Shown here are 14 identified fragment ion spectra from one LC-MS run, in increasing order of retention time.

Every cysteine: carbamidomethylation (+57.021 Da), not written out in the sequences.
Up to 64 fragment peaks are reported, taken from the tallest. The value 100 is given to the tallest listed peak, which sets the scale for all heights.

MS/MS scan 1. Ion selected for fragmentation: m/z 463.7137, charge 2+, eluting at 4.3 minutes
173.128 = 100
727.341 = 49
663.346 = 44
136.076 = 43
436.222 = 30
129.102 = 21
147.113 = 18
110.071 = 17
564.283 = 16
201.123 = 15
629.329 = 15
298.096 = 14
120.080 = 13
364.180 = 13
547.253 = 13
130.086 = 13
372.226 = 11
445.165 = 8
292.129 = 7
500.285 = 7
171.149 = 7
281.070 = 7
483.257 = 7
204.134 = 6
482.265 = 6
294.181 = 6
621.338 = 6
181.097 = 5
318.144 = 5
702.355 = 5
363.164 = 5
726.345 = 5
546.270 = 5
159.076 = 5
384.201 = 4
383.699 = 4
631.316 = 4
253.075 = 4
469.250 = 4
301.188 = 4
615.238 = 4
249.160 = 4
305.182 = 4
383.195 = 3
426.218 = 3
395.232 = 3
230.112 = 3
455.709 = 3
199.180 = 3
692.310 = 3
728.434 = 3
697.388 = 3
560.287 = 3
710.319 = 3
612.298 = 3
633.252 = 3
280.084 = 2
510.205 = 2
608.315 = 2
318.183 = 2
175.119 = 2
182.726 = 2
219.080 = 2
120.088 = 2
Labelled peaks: 147.113 (y1), 294.181 (y2), 395.232 (y3), 482.265 (y4), 629.329 (y5), 383.699 (y6^2), 298.096 (b2), 445.165 (b3), 633.252 (b5), 129.102 (y1-H2O), 130.086 (y1-NH3), 612.298 (y5-NH3), 280.084 (b2-H2O), 615.238 (b5-H2O), 110.071 (imm(H)), 120.080 (imm(F))
Putative peptide: CHFSTFK
Estimated confidence: secure, 99%

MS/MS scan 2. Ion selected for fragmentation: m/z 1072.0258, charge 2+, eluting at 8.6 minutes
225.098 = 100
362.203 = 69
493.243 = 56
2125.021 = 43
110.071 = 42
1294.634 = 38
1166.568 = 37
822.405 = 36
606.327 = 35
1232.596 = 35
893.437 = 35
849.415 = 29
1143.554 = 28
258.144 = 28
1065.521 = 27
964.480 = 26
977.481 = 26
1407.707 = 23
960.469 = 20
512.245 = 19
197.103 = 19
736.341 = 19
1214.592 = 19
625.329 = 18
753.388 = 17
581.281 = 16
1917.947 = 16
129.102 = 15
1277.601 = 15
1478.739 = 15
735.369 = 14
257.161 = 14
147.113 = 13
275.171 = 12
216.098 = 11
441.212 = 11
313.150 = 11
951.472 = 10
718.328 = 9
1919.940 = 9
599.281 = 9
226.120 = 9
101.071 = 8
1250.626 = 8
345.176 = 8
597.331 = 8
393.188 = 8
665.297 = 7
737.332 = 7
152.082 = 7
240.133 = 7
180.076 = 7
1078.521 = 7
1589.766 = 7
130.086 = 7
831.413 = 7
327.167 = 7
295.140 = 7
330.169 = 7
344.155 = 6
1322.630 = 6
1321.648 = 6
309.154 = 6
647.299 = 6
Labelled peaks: 147.113 (y1), 275.171 (y2), 362.203 (y3), 493.243 (y4), 606.327 (y5), 735.369 (y6), 822.405 (y7), 893.437 (y8), 964.480 (y9), 1065.521 (y10), 1166.568 (y11), 1294.634 (y12), 1407.707 (y13), 1478.739 (y14), 225.098 (b2), 393.188 (b4), 665.297 (b7), 736.341 (b8), 849.415 (b9), 977.481 (b10), 1078.521 (b11), 1321.648 (b14), 129.102 (y1-H2O), 130.086 (y1-NH3), 257.161 (y2-H2O), 258.144 (y2-NH3), 345.176 (y3-NH3), 1277.601 (y12-NH3), 1589.766 (y15-NH3), 951.472 (y19-NH3^2), 718.328 (b8-H2O), 831.413 (b9-H2O), 581.281 (b12-H2O^2), 1232.596 (b13-H2O), 197.103 (a2), 216.098 (internal SQ), 226.120 (internal PAG), 313.150 (internal SPAG), 344.155 (internal AGSQ), 441.212 (internal PAGSQ), 512.245 (internal PAGSQA), 101.071 (imm(Q)), 110.071 (imm(H))
Putative peptide: HSPAGSQALQTTAASELMSQK
Estimated confidence: secure, 99%

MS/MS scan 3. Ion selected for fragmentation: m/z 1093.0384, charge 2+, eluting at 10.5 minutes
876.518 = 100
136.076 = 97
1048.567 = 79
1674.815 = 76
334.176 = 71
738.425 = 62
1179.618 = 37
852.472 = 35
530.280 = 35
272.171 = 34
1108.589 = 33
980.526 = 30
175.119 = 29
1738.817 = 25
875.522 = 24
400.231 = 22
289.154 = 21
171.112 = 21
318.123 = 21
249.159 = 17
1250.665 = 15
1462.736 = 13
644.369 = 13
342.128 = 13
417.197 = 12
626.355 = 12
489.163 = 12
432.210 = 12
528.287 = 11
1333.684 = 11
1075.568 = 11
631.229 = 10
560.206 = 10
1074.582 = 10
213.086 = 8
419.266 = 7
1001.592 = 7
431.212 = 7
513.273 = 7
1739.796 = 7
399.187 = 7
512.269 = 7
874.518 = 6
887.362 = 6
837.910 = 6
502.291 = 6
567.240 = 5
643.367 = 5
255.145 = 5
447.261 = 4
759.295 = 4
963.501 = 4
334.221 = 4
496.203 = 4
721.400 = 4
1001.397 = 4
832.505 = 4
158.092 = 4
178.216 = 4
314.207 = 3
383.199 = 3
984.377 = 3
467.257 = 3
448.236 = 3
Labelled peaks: 175.119 (y1), 272.171 (y2), 400.231 (y3), 528.287 (y4), 738.425 (y6), 852.472 (y7), 980.526 (y8), 1108.589 (y9), 1179.618 (y10), 1250.665 (y11), 1738.817 (y15), 171.112 (b2), 334.176 (b3), 447.261 (b4), 158.092 (y1-NH3), 255.145 (y2-NH3), 383.199 (y3-NH3), 721.400 (y6-NH3), 963.501 (y8-NH3), 1462.736 (y13-CH4SO), 1674.815 (y15-CH4SO), 419.266 (a4), 213.086 (internal PD), 342.128 (internal PDE), 467.257 (internal PLQQ), 489.163 (internal PDEM(ox)), 136.076 (imm(Y))
Putative peptide: VAYIPDEM(ox)AAQQNPLQQPR
Estimated confidence: secure, 99%

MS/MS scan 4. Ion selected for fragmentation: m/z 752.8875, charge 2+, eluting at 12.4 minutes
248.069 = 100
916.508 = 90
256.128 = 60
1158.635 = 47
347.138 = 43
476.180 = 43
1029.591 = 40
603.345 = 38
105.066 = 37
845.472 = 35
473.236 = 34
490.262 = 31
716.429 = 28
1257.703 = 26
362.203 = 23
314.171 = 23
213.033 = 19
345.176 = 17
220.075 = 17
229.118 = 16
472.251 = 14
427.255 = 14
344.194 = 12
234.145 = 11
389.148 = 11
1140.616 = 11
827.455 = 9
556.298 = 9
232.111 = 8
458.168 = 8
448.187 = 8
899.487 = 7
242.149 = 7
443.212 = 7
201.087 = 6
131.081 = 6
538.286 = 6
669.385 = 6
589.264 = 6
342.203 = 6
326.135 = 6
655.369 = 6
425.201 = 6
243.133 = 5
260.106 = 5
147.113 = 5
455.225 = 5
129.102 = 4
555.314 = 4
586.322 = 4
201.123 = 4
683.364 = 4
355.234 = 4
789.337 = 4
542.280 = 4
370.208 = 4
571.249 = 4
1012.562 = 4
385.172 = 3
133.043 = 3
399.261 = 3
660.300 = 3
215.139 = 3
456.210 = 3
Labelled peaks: 147.113 (y1), 234.145 (y2), 362.203 (y3), 490.262 (y4), 603.345 (y5), 716.429 (y6), 845.472 (y7), 916.508 (y8), 1029.591 (y9), 1158.635 (y10), 1257.703 (y11), 248.069 (b2), 347.138 (b3), 476.180 (b4), 589.264 (b5), 660.300 (b6), 789.337 (b7), 129.102 (y1-H2O), 344.194 (y3-H2O), 345.176 (y3-NH3), 472.251 (y4-H2O), 473.236 (y4-NH3), 586.322 (y5-NH3), 827.455 (y7-H2O), 899.487 (y8-NH3), 1012.562 (y9-NH3), 1140.616 (y10-H2O), 458.168 (b4-H2O), 571.249 (b5-H2O), 220.075 (a2), 448.187 (a4), 201.087 (internal AE), 201.123 (internal VE-CO), 215.139 (internal EI-CO), 229.118 (internal VE), 232.111 (internal CV-CO), 242.149 (internal LQ), 243.133 (internal EI), 260.106 (internal CV), 314.171 (internal EIA), 342.203 (internal VEI), 355.234 (internal LLQ), 370.208 (internal LQQ), 389.148 (internal CVE), 427.255 (internal IAEL), 443.212 (internal EIAE), 133.043 (imm(C(cam)))
Putative peptide: SCVEIAELLQQSK
Estimated confidence: secure, 99%

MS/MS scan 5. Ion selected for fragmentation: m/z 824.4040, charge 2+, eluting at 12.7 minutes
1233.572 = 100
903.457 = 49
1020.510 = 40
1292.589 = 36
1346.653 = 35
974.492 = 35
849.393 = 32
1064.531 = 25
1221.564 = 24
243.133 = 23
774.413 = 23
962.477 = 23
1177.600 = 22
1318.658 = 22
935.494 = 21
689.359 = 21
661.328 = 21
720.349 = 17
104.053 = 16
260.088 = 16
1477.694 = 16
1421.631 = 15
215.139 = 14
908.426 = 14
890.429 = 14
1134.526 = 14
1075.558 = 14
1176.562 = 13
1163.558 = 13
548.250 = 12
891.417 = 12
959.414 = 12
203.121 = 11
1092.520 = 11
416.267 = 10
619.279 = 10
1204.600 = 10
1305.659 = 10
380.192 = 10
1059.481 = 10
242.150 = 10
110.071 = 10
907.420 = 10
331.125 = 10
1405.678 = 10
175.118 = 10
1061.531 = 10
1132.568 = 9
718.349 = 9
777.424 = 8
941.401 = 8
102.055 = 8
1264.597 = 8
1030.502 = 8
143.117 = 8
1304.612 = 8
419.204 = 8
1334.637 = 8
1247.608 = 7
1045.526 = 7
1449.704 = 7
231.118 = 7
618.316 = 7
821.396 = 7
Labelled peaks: 175.118 (y1), 962.477 (y7), 1163.558 (y9), 1292.589 (y10), 1421.631 (y11), 1059.481 (y8-NH3), 102.055 (imm(E)), 104.053 (imm(M))
Putative peptide: LLEESNMELEERR
Estimated confidence: probable, 90%

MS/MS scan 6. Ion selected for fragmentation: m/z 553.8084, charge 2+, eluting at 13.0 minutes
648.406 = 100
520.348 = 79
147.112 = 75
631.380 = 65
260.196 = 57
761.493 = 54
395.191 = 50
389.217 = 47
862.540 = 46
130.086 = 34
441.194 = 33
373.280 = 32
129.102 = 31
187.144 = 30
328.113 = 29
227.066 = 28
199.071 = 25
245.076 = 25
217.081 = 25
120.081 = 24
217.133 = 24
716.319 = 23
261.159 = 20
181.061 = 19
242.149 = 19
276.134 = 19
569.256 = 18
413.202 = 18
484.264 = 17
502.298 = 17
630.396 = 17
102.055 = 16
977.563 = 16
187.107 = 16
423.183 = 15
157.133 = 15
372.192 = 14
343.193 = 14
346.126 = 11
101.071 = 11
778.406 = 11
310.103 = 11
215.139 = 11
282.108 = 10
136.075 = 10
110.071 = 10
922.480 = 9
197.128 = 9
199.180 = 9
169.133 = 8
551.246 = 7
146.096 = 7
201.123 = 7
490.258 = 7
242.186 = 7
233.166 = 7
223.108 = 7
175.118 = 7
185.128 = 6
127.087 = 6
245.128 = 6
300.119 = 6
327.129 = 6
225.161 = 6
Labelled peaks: 147.112 (y1), 260.196 (y2), 373.280 (y3), 520.348 (y4), 648.406 (y5), 761.493 (y6), 862.540 (y7), 977.563 (y8), 245.076 (b2), 346.126 (b3), 129.102 (y1-H2O), 130.086 (y1-NH3), 242.186 (y2-H2O), 631.380 (y5-NH3), 227.066 (b2-H2O), 328.113 (b3-H2O), 441.194 (b4-H2O), 569.256 (b5-H2O), 716.319 (b6-H2O), 102.055 (a1), 217.081 (a2), 187.144 (internal TL-CO), 197.128 (internal TL-H2O), 215.139 (internal TL), 233.166 (internal FL-CO), 242.149 (internal LQ), 261.159 (internal FL), 276.134 (internal QF), 389.217 (internal LQF), 502.298 (internal LQFL), 101.071 (imm(Q)), 120.081 (imm(F))
Putative peptide: EDTLQFLIK
Estimated confidence: secure, 99%

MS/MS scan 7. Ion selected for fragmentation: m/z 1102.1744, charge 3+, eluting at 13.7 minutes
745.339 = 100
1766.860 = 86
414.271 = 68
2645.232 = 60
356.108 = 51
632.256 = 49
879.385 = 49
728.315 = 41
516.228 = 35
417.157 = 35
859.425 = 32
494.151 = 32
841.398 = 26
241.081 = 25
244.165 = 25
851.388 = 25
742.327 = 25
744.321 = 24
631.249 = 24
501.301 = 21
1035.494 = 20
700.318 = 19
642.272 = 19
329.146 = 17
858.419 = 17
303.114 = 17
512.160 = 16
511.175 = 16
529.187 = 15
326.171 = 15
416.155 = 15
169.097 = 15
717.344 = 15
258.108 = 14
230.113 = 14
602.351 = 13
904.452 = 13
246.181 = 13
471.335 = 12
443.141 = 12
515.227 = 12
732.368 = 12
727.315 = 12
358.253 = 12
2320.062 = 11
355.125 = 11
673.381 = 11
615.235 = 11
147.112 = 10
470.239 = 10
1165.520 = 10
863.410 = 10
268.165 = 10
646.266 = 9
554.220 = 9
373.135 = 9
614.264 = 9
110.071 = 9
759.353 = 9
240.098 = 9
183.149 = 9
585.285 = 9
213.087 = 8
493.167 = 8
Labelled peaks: 147.112 (y1), 246.181 (y2), 414.271 (y4), 501.301 (y5), 602.351 (y6), 673.381 (y7), 904.452 (y9), 1035.494 (y10), 1766.860 (y16), 2320.062 (y21), 2645.232 (y24), 258.108 (b2), 373.135 (b3), 240.098 (b2-H2O), 241.081 (b2-NH3), 355.125 (b3-H2O), 356.108 (b3-NH3), 443.141 (b4-NH3), 529.187 (b5-H2O), 642.272 (b6-H2O), 230.113 (a2), 268.165 (internal PAV), 303.114 (internal CAA), 326.171 (internal PLD), 470.239 (internal PPFQ), 732.368 (internal PPFQYV), 110.071 (imm(H))
Putative peptide: QEDSSLPLDGETEHPPFQYVMCAATSPAVK
Estimated confidence: probable, 90%

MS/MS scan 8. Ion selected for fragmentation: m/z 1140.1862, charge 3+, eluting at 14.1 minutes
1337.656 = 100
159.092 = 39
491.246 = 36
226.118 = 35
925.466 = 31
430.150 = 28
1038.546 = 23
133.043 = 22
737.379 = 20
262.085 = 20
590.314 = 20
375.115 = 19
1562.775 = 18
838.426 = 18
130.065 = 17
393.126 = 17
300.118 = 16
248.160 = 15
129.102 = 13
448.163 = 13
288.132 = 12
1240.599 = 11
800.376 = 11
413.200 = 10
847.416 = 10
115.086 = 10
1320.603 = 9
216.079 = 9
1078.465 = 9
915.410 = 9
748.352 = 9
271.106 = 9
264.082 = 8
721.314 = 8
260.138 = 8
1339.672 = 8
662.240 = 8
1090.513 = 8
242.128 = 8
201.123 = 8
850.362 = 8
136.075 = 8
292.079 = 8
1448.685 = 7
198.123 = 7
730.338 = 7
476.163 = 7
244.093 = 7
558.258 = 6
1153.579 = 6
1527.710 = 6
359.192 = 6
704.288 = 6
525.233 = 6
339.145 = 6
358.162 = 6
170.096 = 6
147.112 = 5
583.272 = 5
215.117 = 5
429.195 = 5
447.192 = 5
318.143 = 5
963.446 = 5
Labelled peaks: 147.112 (y1), 248.160 (y2), 491.246 (y4), 590.314 (y5), 737.379 (y6), 838.426 (y7), 925.466 (y8), 1038.546 (y9), 1153.579 (y10), 1240.599 (y11), 1337.656 (y12), 1562.775 (y14), 1320.603 (y23^2), 288.132 (b2), 448.163 (b3), 129.102 (y1-H2O), 359.192 (y3-H2O), 1448.685 (y13-NH3), 430.150 (b3-H2O), 662.240 (b5-H2O), 260.138 (a2), 198.123 (internal PQ-CO), 201.123 (internal TV), 226.118 (internal PQ), 244.093 (internal QD), 262.085 (internal TC), 264.082 (internal CM-CO), 292.079 (internal CM), 300.118 (internal PSD), 358.162 (internal DLE), 375.115 (internal TCM-H2O), 393.126 (internal TCM), 413.200 (internal PSDL), 429.195 (internal DLEA), 447.192 (internal MTVD), 525.233 (internal PQPSD), 133.043 (imm(C(cam))), 136.075 (imm(Y)), 159.092 (imm(W))
Putative peptide: WTCMTVDLEADKQDYPQPSDLSTFVNETK
Estimated confidence: secure, 99%

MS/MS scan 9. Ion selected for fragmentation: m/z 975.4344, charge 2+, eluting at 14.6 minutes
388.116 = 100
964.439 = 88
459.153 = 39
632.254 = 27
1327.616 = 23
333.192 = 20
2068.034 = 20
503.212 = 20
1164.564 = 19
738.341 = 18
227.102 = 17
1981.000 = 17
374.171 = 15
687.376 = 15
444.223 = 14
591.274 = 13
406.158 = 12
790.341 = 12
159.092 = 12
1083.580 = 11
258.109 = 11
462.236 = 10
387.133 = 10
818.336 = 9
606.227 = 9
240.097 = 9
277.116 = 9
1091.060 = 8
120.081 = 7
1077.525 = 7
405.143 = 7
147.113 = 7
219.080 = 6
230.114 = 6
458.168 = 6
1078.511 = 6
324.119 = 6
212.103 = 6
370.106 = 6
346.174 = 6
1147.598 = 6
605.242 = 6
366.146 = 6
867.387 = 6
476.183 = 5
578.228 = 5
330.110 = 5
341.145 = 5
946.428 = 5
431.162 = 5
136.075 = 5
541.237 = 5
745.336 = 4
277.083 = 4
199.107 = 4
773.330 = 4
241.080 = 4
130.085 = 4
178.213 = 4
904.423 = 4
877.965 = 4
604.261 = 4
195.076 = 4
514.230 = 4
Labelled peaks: 147.113 (y1), 333.192 (y2), 462.236 (y3), 591.274 (y4), 738.341 (y5), 867.387 (y6), 964.439 (y7), 1077.525 (y8), 1164.564 (y9), 1327.616 (y10), 258.109 (b2), 405.143 (b3), 476.183 (b4), 130.085 (y1-NH3), 444.223 (y3-H2O), 946.428 (y7-H2O), 240.097 (b2-H2O), 241.080 (b2-NH3), 341.145 (b3-CH4SO), 387.133 (b3-H2O), 388.116 (b3-NH3), 458.168 (b4-H2O), 459.153 (b4-NH3), 605.242 (b5-H2O), 606.227 (b5-NH3), 230.114 (a2), 199.107 (internal PE-CO), 219.080 (internal M(ox)A), 227.102 (internal PE), 277.083 (internal EM(ox)), 277.116 (internal EF), 366.146 (internal M(ox)AF), 374.171 (internal PEF), 406.158 (internal EFE), 503.212 (internal PEFE), 632.254 (internal PEFEE), 818.336 (internal PEFEEW), 120.081 (imm(F)), 136.075 (imm(Y)), 159.092 (imm(W))
Putative peptide: QEM(ox)AFYSLPEFEEWK
Estimated confidence: secure, 99%

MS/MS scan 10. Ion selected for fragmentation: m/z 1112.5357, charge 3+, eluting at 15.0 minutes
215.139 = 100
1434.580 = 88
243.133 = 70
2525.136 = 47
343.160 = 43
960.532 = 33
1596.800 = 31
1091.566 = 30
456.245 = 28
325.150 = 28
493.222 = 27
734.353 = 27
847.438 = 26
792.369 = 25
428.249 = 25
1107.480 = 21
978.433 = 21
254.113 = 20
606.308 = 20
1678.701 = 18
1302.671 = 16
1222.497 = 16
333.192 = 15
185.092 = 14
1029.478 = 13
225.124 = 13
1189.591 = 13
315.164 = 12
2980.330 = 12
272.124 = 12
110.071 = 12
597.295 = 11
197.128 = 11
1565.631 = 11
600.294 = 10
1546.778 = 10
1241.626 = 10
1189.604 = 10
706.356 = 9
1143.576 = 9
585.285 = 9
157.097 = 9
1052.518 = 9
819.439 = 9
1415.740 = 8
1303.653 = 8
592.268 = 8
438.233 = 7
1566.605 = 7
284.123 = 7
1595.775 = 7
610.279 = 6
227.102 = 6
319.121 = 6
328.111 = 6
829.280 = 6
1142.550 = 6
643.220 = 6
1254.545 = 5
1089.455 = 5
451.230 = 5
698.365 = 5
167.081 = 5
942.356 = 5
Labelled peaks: 333.192 (y2), 493.222 (y3), 606.308 (y4), 792.369 (y6), 978.433 (y8), 1107.480 (y9), 1222.497 (y10), 1434.580 (y12), 1565.631 (y13), 1678.701 (y14), 2525.136 (y22), 2980.330 (y27), 243.133 (b2), 698.365 (b7), 1089.455 (y9-H2O), 1254.545 (y22-NH3^2), 225.124 (b2-H2O), 215.139 (a2), 157.097 (internal PS-CO), 167.081 (internal PS-H2O), 185.092 (internal PS), 254.113 (internal PSS-H2O), 272.124 (internal PSS), 328.111 (internal PDD), 343.160 (internal PSSA), 456.245 (internal PSSAL), 597.295 (internal PNGTVQ), 643.220 (internal PDDEGE), 110.071 (imm(H))
Putative peptide: EIIPSSALPNGTVQHILMPDDEGEGELCWK
Estimated confidence: probable, 90%

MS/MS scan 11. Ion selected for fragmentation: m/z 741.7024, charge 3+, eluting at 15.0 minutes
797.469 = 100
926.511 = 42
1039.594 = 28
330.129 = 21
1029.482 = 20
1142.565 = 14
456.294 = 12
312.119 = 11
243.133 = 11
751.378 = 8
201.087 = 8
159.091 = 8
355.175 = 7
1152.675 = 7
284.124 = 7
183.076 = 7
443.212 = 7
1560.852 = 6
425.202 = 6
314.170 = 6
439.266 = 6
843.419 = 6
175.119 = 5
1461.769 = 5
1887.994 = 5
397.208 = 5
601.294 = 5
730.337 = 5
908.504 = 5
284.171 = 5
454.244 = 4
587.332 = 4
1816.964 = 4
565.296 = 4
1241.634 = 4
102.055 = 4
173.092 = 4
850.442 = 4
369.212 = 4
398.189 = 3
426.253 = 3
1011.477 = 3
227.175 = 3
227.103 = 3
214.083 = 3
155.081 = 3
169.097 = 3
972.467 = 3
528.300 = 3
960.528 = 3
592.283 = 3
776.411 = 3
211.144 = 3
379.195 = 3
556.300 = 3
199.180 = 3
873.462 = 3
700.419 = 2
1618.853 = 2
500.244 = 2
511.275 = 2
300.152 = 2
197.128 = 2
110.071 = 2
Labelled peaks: 284.171 (y2), 500.244 (y4), 601.294 (y5), 730.337 (y6), 843.419 (y7), 972.467 (y8), 1029.482 (y9), 1142.565 (y10), 1241.634 (y11), 1011.477 (y9-H2O), 214.083 (b3-H2O), 102.055 (imm(E)), 110.071 (imm(H)), 159.091 (imm(W))
Putative peptide: GSSPEGLPAWVLGELETSEHK
Estimated confidence: probable, 90%

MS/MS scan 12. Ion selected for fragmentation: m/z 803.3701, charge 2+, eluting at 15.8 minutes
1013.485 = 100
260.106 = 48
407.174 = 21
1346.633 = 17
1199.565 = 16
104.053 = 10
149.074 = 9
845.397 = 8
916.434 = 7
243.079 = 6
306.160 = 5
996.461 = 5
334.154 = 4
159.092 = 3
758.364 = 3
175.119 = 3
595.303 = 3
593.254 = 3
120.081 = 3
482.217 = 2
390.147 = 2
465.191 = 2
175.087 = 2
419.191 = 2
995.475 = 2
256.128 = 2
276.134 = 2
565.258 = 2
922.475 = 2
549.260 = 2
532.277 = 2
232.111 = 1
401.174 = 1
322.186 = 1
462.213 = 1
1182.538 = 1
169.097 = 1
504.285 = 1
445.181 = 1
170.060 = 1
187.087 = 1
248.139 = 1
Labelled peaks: 175.119 (y1), 322.186 (y2), 482.217 (y3), 595.303 (y4), 758.364 (y5), 845.397 (y6), 916.434 (y7), 1013.485 (y8), 1199.565 (y9), 1346.633 (y10), 260.106 (b2), 407.174 (b3), 593.254 (b4), 465.191 (y3-NH3), 995.475 (y8-H2O), 996.461 (y8-NH3), 1182.538 (y9-NH3), 243.079 (b2-NH3), 390.147 (b3-NH3), 232.111 (a2), 565.258 (a4), 169.097 (internal PA), 248.139 (internal QF-CO), 256.128 (internal PAS), 276.134 (internal QF), 306.160 (internal FW-CO), 334.154 (internal FW), 419.191 (internal PASY), 462.213 (internal QFW), 532.277 (internal PASYL), 104.053 (imm(M)), 120.081 (imm(F)), 159.092 (imm(W))
Putative peptide: MQFWPASYLCFR
Estimated confidence: secure, 99%

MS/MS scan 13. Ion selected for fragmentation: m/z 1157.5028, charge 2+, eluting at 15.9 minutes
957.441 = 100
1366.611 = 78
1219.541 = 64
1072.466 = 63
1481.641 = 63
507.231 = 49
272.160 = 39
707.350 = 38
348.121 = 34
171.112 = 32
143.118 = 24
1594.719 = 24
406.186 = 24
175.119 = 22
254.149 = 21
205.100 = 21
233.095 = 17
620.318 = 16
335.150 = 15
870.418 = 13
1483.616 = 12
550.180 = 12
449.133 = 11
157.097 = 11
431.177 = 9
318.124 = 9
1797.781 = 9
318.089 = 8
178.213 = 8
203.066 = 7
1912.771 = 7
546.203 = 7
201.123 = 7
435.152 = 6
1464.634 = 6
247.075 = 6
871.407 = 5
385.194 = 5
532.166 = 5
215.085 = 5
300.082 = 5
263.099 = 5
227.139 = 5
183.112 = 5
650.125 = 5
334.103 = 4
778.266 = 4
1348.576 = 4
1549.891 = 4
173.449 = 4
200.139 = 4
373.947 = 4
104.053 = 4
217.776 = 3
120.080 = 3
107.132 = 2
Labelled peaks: 175.119 (y1), 335.150 (y2), 406.186 (y3), 507.231 (y4), 620.318 (y5), 707.350 (y6), 870.418 (y7), 957.441 (y8), 1072.466 (y9), 1219.541 (y10), 1366.611 (y11), 1481.641 (y12), 1594.719 (y13), 171.112 (b2), 272.160 (b3), 318.124 (y2-NH3), 254.149 (b3-H2O), 385.194 (b4-H2O), 143.118 (a2), 183.112 (internal VT-H2O), 201.123 (internal VT), 203.066 (internal DS), 205.100 (internal TM-CO), 215.085 (internal TM-H2O), 233.095 (internal TM), 247.075 (internal MD), 348.121 (internal TMD), 431.177 (internal DSDL), 435.152 (internal TMDS), 449.133 (internal MDSD), 104.053 (imm(M)), 120.080 (imm(F))
Putative peptide: AVTMDSDLDFFDSYSITACR
Estimated confidence: secure, 99%

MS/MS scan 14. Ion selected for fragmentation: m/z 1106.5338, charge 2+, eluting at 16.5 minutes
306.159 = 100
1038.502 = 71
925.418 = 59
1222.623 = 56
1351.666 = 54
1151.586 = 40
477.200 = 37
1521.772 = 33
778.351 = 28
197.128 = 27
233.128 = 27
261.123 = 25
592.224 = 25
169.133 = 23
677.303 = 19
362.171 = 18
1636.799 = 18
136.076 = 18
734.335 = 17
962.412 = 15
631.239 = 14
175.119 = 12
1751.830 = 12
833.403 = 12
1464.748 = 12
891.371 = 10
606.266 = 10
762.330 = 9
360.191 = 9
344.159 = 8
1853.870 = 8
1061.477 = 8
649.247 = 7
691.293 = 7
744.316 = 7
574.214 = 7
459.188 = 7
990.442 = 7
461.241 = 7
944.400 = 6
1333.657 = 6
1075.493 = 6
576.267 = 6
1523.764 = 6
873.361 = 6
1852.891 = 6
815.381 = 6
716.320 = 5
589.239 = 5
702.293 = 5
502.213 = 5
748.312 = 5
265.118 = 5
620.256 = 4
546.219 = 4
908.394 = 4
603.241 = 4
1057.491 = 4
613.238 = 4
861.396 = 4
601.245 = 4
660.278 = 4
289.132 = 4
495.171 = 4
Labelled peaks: 175.119 (y1), 306.159 (y2), 606.266 (y5), 677.303 (y6), 778.351 (y7), 925.418 (y8), 1038.502 (y9), 1151.586 (y10), 1222.623 (y11), 1351.666 (y12), 1464.748 (y13), 1521.772 (y14), 1636.799 (y15), 1751.830 (y16), 197.128 (b2), 360.191 (b3), 461.241 (b4), 576.267 (b5), 691.293 (b6), 748.312 (b7), 861.396 (b8), 990.442 (b9), 1061.477 (b10), 289.132 (y2-NH3), 589.239 (y5-NH3), 660.278 (y6-NH3), 908.394 (y8-NH3), 1333.657 (y12-H2O), 169.133 (a2), 833.403 (a8), 233.128 (internal PY-CO), 261.123 (internal PY), 265.118 (internal YT), 344.159 (internal PYT-H2O), 362.171 (internal PYT), 477.200 (internal PYTD), 495.171 (internal YTDD), 592.224 (internal PYTDD), 649.247 (internal PYTDDG), 136.076 (imm(Y))
Putative peptide: VPYTDDGLEAIIFTAQGDMR
Estimated confidence: secure, 99%

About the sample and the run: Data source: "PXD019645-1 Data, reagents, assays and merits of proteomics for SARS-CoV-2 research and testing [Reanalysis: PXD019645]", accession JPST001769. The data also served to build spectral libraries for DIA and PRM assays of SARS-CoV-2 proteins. For digestion, trypsin was used. Tandem mass spectra were obtained on Orbitrap Fusion Lumos.